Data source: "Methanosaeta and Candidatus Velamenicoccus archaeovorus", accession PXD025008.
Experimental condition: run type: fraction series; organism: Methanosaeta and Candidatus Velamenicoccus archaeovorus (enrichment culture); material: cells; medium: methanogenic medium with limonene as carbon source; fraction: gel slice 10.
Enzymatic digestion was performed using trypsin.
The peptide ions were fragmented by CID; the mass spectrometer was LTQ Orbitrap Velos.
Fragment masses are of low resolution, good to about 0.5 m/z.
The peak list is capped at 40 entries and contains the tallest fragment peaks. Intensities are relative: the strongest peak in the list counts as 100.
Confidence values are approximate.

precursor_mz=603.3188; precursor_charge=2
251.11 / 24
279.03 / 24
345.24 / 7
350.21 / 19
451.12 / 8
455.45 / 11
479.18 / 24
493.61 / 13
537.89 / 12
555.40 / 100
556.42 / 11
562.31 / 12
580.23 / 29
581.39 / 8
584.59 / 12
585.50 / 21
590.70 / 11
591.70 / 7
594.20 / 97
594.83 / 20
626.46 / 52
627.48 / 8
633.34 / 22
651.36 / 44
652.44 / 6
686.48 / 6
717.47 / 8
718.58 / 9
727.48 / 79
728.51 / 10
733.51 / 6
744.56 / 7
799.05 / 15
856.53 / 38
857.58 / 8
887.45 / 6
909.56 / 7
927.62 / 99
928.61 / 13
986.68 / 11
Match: MFAETAPIAVR 99%
Mods: none
Elemental formula: C54H88N14O15S
Explained intensity: 82%
Bond coverage: 7 of 10
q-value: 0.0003
Neutral mass: 1204.623 Da
Stretches of unproven order: P7-I8, A9-R11
Peaks accounted for:
251.11 / 24 a2
279.03 / 24 b2
345.24 / 7 y3
350.21 / 19 b3
451.12 / 8 unknown
455.45 / 11 y9-H2O++
479.18 / 24 b4
493.61 / 13 unknown
537.89 / 12 y10++
555.40 / 100 y5
556.42 / 11 y5 iso1
562.31 / 12 b5-H2O
580.23 / 29 b5
581.39 / 8 b5 iso1
584.59 / 12 unknown
585.50 / 21 unknown
590.70 / 11 unknown
591.70 / 7 unknown
594.20 / 97 parent-H2O++
594.83 / 20 unknown
626.46 / 52 y6
627.48 / 8 y6 iso1
633.34 / 22 b6-H2O
651.36 / 44 b6
652.44 / 6 b6 iso1
686.48 / 6 unknown
717.47 / 8 unknown
718.58 / 9 unknown
727.48 / 79 y7
728.51 / 10 y7 iso1
733.51 / 6 unknown
744.56 / 7 unknown
799.05 / 15 unknown
856.53 / 38 y8
857.58 / 8 y8 iso1
887.45 / 6 unknown
909.56 / 7 y9-H2O
927.62 / 99 y9
928.61 / 13 y9 iso1
986.68 / 11 unknown